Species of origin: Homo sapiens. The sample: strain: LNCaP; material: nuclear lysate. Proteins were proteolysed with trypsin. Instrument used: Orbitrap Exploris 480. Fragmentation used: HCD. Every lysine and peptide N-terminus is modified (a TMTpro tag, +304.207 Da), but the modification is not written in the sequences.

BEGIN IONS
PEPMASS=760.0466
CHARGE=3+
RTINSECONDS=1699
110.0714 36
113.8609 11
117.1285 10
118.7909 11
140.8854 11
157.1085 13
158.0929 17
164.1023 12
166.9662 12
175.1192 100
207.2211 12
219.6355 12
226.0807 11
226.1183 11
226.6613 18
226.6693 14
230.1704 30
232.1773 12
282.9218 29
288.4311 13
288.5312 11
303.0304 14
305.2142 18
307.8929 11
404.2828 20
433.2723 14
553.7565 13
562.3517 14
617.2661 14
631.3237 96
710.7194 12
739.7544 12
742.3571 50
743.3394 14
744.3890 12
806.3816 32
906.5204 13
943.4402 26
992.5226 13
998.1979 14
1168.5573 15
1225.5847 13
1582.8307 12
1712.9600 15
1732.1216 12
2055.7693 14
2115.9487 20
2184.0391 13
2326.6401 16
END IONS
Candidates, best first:
- VASSSLGM(+15.99)GPQHAMQTAER, probability 0.90
PTMs: oxidation on M8
Calculated monoisotopic mass: 2277.1166 Da
Intensity explained: 33%
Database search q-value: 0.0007
From protein: DNA topoisomerase 3-beta-1 (TOP3B, O95985)
Taxon: Homo sapiens
Residues the ladder does not order: A2-S3, S4-G7, P10-Q11, A13-E18
Peak labels:
ion	m/z
y1	175.1192
y7	806.3816
y8	943.4402
y10	1168.5573
y11	1225.5847
b1	404.2828
b3	562.3517
b7	906.5204
y1-H2O	157.1085
y1-NH3	158.0929
immonium H	110.0714
tag ion	305.2142